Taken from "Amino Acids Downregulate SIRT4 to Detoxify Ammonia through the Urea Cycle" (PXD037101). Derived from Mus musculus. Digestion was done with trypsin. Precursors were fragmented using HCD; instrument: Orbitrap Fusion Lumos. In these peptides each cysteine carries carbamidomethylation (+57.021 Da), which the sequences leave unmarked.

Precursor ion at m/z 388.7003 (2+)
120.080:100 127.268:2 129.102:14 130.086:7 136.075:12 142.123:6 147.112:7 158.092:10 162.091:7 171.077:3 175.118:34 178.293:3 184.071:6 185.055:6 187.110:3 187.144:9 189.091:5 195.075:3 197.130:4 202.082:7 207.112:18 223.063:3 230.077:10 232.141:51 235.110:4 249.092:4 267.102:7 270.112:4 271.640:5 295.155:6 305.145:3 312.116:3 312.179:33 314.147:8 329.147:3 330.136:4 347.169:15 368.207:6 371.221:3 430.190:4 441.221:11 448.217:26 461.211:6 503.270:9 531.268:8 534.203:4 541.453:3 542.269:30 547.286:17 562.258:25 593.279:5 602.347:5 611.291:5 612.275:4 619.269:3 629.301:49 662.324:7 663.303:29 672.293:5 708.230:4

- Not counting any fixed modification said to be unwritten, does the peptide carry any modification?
  No.

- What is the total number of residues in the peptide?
  Number of residues: 7.

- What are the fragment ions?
  175.118 y1 +R, 232.141 y2 +G, 347.169 y3 +D, 461.211 y4 +N, 562.258 y5 +T, 663.303 y6 +T, 158.092 y1-NH3, 330.136 y3-NH3, 197.130 b2-H2O, 187.144 a2

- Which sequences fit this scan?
  ITTNDGR
Confidence: almost certain, 99%

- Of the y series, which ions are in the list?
  y1, y2, y3, y4, y5 and y6.

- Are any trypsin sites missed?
  None were missed.

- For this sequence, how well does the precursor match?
  +4.7 ppm, based on a calculated m/z of 388.6985.

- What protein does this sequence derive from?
  Deubiquitinating protein VCPIP1 (Vcpip1, Q8CDG3), residues 778 to 784.